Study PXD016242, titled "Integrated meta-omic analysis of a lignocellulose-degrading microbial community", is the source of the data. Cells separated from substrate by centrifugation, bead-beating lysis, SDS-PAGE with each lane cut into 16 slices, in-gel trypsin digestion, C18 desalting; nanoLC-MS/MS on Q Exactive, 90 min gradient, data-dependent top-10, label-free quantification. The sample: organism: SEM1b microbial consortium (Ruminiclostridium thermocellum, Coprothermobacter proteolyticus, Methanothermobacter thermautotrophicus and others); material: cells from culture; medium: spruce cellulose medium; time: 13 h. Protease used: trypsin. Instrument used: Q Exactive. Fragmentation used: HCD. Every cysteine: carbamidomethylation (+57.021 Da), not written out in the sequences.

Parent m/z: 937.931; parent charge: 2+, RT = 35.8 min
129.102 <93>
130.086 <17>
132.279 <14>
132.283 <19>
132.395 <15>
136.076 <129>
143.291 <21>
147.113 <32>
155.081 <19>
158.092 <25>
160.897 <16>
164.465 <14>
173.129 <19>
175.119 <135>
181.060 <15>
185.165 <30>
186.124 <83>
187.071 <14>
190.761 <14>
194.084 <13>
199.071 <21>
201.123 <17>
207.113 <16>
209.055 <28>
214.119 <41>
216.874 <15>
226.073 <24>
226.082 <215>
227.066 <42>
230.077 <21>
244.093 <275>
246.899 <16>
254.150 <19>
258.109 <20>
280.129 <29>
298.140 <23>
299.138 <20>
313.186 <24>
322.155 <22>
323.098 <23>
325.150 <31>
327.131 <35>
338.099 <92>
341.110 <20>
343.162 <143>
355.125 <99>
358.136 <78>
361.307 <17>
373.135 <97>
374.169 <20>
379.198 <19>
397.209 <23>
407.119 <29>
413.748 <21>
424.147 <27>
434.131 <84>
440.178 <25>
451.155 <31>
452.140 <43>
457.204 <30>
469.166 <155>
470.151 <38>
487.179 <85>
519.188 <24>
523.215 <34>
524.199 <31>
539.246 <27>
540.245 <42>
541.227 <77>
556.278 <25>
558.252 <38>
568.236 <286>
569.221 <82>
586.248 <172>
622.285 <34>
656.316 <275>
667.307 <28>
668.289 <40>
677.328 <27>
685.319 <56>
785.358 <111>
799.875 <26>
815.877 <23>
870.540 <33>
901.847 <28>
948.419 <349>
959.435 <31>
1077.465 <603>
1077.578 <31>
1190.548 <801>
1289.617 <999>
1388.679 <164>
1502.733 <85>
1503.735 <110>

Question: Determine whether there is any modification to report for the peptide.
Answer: Modifications to report: none.

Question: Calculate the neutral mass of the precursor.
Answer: That works out to 1873.847 Da: (m/z − 1.00728) × 2.

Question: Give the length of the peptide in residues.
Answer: A total of 15 residues.

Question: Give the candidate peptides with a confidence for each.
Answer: ENENVVIEYEGNYFR (prob. 99%)

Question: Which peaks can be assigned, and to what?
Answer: [(136.08, "Imm-Y"), (158.09, "y1-NH3"), (175.12, "y1"), (186.12, "int(NV-CO)"), (187.07, "int(EG)"), (214.12, "int(NV)"), (226.08, "b2-H2O"), (227.07, "b2-NH3"), (244.09, "b2"), (313.19, "int(NVV)"), (325.15, "int(ENV-H2O)"), (343.16, "int(ENV)"), (355.13, "b3-H2O"), (358.14, "int(NEN)"), (373.14, "b3"), (457.20, "int(NENV)"), (469.17, "b4-H2O"), (470.15, "b4-NH3"), (487.18, "b4"), (558.25, "a5"), (568.24, "b5-H2O"), (569.22, "b5-NH3"), (586.25, "b5"), (656.32, "y5"), (667.31, "b6-H2O"), (668.29, "b6-NH3"), (685.32, "b6"), (785.36, "y6"), (948.42, "y7"), (1077.47, "y8"), (1190.55, "y9"), (1289.62, "y10"), (1388.68, "y11"), (1502.73, "y12"), (1503.74, "y12+i")]

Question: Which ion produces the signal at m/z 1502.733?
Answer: At m/z 1502.733: y12, corresponding to the last 12 residues (NVVIEYEGNYFR), charge 1+.

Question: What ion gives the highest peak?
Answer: You are looking at y10 at m/z 1289.617, which corresponds to the last 10 residues (VIEYEGNYFR), charge 1+.

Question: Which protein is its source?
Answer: Ribosome maturation factor RimP (rimP, B5Y930, Coprothermobacter proteolyticus), residues 123 to 137.